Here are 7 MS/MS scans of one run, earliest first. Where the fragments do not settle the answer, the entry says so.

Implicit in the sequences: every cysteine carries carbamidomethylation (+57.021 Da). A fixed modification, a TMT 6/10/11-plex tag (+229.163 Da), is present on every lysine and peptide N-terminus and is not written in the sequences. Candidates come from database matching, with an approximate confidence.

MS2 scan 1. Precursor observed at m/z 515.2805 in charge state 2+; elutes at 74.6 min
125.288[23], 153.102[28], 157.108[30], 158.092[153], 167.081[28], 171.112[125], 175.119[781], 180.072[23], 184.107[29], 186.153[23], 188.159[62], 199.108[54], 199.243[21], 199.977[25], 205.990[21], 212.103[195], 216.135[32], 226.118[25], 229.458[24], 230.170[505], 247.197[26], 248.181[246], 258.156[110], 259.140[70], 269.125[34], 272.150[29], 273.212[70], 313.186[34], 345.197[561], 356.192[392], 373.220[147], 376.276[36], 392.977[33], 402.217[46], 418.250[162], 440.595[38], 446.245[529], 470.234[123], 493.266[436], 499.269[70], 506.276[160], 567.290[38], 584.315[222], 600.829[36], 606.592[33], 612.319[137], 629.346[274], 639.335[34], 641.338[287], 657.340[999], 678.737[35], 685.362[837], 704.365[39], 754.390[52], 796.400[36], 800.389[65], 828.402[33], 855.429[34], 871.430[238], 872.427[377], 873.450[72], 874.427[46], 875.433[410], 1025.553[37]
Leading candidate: DTPNPTR (0.95)
Explained intensity: 66%; Precursor neutral mass: 1028.546 Da
Peak assignments:
157.108 y1-H2O
158.092 y1-NH3
171.112 internal TP-CO
175.119 y1
184.107 internal PN-CO
199.108 internal TP
212.103 internal PN
230.170 whole tag
258.156 y2-H2O
259.140 y2-NH3
345.197 b1
356.192 y3-NH3
373.220 y3
418.250 a2
446.245 b2
470.234 y4-NH3
506.276 p-H2O(2+)
567.290 y5-NH3
584.315 y5
629.346 a4
639.335 b4-H2O
657.340 b4
685.362 y6
754.390 b5

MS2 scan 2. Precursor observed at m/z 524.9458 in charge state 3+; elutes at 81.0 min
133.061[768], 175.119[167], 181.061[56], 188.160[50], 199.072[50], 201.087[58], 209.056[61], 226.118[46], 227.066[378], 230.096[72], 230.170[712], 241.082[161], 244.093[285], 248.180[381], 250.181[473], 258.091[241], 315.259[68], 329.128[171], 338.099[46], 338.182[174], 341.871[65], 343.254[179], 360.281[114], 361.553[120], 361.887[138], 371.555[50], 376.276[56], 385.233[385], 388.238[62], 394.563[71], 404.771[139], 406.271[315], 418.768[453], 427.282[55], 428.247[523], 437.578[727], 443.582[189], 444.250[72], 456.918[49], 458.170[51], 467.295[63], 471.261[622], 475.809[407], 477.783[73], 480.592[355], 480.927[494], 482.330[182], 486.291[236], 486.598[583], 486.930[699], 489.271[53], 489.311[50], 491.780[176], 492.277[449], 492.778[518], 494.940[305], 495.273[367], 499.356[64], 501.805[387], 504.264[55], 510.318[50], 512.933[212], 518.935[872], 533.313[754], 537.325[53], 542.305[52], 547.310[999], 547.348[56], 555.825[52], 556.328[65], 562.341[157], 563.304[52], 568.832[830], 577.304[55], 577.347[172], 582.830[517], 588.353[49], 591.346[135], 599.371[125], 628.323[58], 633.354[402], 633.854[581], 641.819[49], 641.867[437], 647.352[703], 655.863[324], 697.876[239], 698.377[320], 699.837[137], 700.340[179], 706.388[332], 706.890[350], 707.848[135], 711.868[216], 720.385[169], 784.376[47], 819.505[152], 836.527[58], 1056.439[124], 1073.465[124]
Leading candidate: LRPTRPCAEEN as its M+1 isotope (0.99)
Explained intensity: 33%; Precursor neutral mass: 1571.816 Da (M+1 peak)
Peak assignments:
133.061 y1
230.170 whole tag
244.093 y2-H2O
250.181 b2(2+)
315.259 a1
329.128 internal PCA
343.254 b1
418.768 b5-NH3(2+)
427.282 b5(2+)
458.170 internal PCAE
467.295 b6-NH3(2+)
475.809 b6(2+)
482.330 b2-NH3
499.356 b2
518.935 p-NH3(3+)
547.310 b7-NH3(2+)
555.825 b7(2+)
556.328 b7(2+) iso1
582.830 b8-NH3(2+)
591.346 b8(2+)
647.352 b9-NH3(2+)
655.863 b9(2+)
711.868 b10-NH3(2+)
720.385 b10(2+)
836.527 b5-NH3
1056.439 y9-NH3
1073.465 y9

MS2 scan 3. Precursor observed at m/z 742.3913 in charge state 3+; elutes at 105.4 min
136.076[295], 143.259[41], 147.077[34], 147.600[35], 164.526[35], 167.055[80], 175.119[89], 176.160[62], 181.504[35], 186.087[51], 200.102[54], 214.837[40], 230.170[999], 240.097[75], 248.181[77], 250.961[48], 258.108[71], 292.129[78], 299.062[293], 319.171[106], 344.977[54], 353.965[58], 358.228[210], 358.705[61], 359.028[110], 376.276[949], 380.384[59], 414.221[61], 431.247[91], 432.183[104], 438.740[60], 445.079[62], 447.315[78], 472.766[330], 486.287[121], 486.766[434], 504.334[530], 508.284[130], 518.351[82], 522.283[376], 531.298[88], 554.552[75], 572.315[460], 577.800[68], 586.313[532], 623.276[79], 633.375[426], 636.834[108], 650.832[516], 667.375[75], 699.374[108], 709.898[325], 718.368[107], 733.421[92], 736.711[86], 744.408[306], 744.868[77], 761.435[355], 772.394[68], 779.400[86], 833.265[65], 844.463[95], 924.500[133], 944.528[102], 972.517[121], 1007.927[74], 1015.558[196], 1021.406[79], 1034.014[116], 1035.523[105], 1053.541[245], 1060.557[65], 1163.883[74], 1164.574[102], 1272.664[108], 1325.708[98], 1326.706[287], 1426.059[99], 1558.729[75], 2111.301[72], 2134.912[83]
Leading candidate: RSWGQQAQEYQEQK as its M+1 isotope (0.99)
Explained intensity: 56%; Precursor neutral mass: 2224.152 Da (M+1 peak)
Peak assignments:
136.076 Imm-Y
186.087 internal GQ
200.102 internal QA
230.170 whole tag
240.097 internal QE-H2O
258.108 internal QE
292.129 internal YQ
358.705 b4(2+)
376.276 y1
414.221 b5-NH3(2+)
486.766 b6(2+)
504.334 y2
522.283 b7(2+)
577.800 b8-NH3(2+)
586.313 b8(2+)
633.375 y3
650.832 b9(2+)
699.374 b4-NH3
744.408 y4-NH3
761.435 y4
844.463 b5
924.500 y5
944.528 a6
972.517 b6
1035.523 y6-H2O
1053.541 y6
1164.574 y7-NH3

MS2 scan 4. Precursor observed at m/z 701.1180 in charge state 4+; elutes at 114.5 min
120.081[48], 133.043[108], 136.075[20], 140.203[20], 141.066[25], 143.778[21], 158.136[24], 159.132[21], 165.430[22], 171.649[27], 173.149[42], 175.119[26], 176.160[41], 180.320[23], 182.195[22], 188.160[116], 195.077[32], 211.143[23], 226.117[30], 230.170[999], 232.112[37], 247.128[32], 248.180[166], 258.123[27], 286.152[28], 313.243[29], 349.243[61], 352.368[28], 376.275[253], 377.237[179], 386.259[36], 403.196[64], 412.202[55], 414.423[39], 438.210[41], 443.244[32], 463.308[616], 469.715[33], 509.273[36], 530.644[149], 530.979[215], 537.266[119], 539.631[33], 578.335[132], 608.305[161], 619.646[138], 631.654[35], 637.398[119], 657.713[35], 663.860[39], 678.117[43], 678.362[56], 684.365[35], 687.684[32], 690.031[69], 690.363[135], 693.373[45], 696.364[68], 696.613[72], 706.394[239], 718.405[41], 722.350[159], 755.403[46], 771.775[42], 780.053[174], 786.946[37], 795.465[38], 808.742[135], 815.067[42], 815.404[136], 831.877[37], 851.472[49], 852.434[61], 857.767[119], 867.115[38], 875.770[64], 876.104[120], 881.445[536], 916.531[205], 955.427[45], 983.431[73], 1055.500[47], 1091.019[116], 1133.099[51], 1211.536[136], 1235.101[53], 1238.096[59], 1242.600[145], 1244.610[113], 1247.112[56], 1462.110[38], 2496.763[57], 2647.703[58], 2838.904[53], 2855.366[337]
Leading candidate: FCANTCVECRKPIGADSK as its M+1 isotope (0.99)
Explained intensity: 52%; Precursor neutral mass: 2800.443 Da (M+1 peak)
Peak assignments:
120.081 Imm-F
133.043 Imm-C(cam)
230.170 whole tag
349.243 a1
376.275 y1
377.237 b1
463.308 y2
509.273 a2
530.644 y10(3+)
530.979 y10(3+) iso1
537.266 b2
578.335 y3
608.305 b3
637.398 y8(2+)
696.364 p-H2O(4+)
696.613 p-NH3(4+)
706.394 y5
722.350 b4
755.403 y16(3+)
780.053 b16(3+)
786.946 y10-NH3(2+)
795.465 y10(2+)
808.742 y17(3+)
851.472 y11-NH3(2+)
916.531 y7
955.427 a6
983.431 b6
1211.536 b8

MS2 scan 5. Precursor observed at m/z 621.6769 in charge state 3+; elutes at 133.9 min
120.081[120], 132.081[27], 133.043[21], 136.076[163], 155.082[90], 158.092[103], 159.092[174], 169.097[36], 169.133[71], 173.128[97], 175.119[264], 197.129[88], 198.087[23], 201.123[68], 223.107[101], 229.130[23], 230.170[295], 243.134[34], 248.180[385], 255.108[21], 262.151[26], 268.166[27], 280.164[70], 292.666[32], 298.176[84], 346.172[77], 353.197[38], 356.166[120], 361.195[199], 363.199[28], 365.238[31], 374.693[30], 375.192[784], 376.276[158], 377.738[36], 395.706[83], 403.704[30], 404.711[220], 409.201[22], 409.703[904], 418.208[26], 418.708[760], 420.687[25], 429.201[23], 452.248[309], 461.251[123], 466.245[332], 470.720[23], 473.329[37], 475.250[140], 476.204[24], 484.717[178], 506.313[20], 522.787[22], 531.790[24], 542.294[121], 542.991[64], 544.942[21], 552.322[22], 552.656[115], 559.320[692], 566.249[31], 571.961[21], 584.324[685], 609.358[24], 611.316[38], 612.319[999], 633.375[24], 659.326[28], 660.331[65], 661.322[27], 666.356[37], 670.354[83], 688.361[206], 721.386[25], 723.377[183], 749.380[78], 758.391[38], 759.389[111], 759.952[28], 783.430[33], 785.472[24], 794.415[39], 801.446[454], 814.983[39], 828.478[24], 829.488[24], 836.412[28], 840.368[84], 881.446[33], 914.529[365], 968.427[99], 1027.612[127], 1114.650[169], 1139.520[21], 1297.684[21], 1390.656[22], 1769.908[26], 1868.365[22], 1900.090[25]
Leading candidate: EN[Ammonia-loss]GVHSLIIEPVTSR (0.70)
Precursor neutral mass: 1862.009 Da
Peak assignments:
158.092 y1-NH3
169.133 internal PV-CO
173.128 internal SL-CO
175.119 y1
197.129 internal PV
201.123 internal SL
230.170 whole tag
243.134 internal IE
262.151 y2
280.164 y5(2+)
298.176 internal PVT
346.172 y3-NH3
363.199 y3
375.192 b5(2+)
409.703 b6-H2O(2+)
418.708 b6(2+)
466.245 b7-H2O(2+)
475.250 b7(2+)
522.787 b8-H2O(2+)
531.790 b8(2+)
542.294 y5-NH3
559.320 y5
584.324 a4
612.319 b4
670.354 y6-H2O
688.361 y6
721.386 a5
749.380 b5
783.430 y7-H2O
801.446 y7
836.412 b6
914.529 y8
1027.612 y9
1114.650 y10

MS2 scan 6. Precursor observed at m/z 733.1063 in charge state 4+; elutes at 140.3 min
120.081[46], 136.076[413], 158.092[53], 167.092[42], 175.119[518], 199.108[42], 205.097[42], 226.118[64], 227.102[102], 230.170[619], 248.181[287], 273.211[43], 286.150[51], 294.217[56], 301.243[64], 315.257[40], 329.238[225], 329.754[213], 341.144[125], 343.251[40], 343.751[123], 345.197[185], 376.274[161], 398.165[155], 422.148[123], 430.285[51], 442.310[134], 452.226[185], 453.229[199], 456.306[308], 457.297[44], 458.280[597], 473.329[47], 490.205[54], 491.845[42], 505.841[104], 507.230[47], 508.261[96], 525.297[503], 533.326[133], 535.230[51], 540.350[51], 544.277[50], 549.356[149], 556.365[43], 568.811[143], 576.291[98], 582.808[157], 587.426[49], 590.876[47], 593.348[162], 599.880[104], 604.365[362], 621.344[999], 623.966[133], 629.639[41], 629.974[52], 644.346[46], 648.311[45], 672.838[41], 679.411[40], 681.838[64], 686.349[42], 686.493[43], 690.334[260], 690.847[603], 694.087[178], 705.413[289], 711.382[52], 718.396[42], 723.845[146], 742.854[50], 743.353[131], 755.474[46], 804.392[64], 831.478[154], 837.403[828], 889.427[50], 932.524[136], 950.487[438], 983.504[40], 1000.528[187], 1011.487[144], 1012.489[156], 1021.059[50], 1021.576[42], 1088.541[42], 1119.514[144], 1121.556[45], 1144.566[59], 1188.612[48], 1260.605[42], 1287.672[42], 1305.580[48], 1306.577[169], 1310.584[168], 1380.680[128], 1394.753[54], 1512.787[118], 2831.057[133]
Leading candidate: VEYPIM[Oxidation]YSTDPENGHIFNCIQR as its M+1 isotope (0.80) or VEYPIM[Oxidation]YSTDPEN[Deamidated]GHIFNCIQR (0.10)
The extra dalton could be deamidation or an isotope peak.
Precursor neutral mass: 2928.396 Da (M+1 peak)
Peak assignments, taking the likeliest candidate:
120.081 Imm-F
136.076 Imm-Y
158.092 y1-NH3
175.119 y1
230.170 whole tag
286.150 y2-NH3
301.243 a1
329.238 b1
341.144 internal PEN
398.165 internal PENG
422.148 internal FNC
430.285 a2
458.280 b2
535.230 internal IFNC
544.277 y8(2+)
576.291 y4
593.348 a3
621.344 b3
648.311 internal PENGHI
690.334 y5
718.396 b4
742.854 y12(2+)
743.353 y12(2+) iso1
831.478 b5
837.403 y6
950.487 y7
1144.566 y9
1380.680 b10-CH4SO

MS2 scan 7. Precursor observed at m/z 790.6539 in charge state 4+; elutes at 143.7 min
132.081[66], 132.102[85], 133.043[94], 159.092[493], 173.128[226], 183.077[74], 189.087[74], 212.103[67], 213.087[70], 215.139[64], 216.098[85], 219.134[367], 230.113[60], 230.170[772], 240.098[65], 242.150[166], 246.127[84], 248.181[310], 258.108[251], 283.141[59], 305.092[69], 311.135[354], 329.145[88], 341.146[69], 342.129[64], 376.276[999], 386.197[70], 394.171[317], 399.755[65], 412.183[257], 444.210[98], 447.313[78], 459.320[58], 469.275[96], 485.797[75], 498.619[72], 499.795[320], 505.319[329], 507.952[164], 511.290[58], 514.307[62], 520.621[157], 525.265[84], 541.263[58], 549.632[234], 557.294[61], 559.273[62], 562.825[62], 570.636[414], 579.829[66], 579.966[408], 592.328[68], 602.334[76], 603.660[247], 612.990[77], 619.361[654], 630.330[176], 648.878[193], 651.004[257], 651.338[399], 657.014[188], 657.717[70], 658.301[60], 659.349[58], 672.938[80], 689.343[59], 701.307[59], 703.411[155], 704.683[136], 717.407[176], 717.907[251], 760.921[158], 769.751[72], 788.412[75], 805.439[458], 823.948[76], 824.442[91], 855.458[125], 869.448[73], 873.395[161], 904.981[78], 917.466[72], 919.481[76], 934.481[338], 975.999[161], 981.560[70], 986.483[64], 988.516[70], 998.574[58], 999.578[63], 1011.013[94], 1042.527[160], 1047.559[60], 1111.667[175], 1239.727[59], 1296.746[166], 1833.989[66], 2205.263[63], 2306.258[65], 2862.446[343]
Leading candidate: RLGLEAELQGHSGCVNCLEWNEK as its M+2 isotope (0.99)
Explained intensity: 47%; Precursor neutral mass: 3158.586 Da (M+2 peak)
Peak assignments:
133.043 Imm-C(cam)
159.092 Imm-W
230.170 whole tag
305.092 internal SGC
376.276 y1
399.755 b5(2+)
499.795 b7(2+)
505.319 y2
579.966 b14(3+)
602.334 y3-NH3
612.990 b15(3+)
619.361 y3
648.878 b10(2+)
651.004 b16(3+)
651.338 b16(3+) iso1
717.407 b11(2+)
717.907 b11(2+) iso1
760.921 b12(2+)
788.412 y4-NH3
805.439 y4
869.448 b14(2+)
934.481 y5
975.999 b16(2+)
981.560 b7-NH3
998.574 b7
999.578 b7 iso1
1047.559 y6
1111.667 b8
1239.727 b9
1296.746 b10

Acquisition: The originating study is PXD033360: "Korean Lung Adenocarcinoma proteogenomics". The analysed material came from Homo sapiens. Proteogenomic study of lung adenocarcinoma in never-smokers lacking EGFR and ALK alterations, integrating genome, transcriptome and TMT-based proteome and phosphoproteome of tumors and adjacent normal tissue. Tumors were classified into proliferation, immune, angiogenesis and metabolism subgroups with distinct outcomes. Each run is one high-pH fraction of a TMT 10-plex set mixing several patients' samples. Proteolysis was carried out with trypsin. MS/MS on Q Exactive, fragmentation by HCD.